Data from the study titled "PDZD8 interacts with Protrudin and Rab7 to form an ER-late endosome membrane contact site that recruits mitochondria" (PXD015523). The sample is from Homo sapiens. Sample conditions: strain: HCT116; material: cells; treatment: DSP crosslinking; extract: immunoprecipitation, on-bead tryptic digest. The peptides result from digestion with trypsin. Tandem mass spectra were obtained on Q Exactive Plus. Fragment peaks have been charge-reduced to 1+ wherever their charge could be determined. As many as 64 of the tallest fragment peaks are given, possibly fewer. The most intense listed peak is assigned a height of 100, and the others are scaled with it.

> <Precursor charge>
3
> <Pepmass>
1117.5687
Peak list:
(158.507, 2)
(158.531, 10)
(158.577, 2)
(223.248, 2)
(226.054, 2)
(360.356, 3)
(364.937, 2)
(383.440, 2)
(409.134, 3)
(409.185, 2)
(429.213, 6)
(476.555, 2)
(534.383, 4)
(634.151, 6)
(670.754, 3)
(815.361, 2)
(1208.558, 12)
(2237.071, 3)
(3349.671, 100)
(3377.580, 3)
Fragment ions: y9+ = 815.361 | y13+ = 1208.558 | b3+ = 429.213
Assignment: [Acetyl]-SWLFGINKGPKGEGAGPPPPLPPAQPGAEGGGDR (confidence 0.60) / other (confidence 0.40)
Measured neutral mass: 3349.684 Da